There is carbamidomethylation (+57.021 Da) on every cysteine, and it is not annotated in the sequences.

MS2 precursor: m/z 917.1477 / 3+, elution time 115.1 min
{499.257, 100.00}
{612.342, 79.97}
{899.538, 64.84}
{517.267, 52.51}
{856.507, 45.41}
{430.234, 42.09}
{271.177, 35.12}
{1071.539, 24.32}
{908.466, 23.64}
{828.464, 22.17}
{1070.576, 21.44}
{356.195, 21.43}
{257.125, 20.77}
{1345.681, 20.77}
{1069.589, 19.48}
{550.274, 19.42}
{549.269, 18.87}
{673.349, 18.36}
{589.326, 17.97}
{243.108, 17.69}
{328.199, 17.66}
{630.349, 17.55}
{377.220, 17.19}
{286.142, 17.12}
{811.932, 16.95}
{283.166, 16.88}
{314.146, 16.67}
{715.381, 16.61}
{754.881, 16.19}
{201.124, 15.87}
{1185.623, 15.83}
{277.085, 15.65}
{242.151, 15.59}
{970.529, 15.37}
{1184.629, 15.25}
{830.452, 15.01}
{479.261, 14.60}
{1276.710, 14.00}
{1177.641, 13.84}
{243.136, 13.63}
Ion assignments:
356.195  b5
715.381  b8 +PVY
828.464  b9 +L
970.529  b11 +AA
1069.589  b12 +V
1345.681  b14 +M[Oxidation]E
257.125  y3-H2O
314.146  y4-H2O
499.257  y6-NH3
328.199  a5
242.151  internal AAV
243.108  internal AGN
Best hit: VGAGAPVYLAAVM[Oxidation]EYLAAEVLELAGNAA
Probability: 0.60
Precursor neutral mass: 2748.421 Da

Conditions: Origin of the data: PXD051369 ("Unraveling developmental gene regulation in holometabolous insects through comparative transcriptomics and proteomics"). The origin of the sample is Bombyx mori. Recorded for this sample: material: whole animal; time: pupa, day 3 post-pupation; stage: pupa. The protease used was trypsin. Instrument: Orbitrap Exploris 480 (fragmentation by HCD).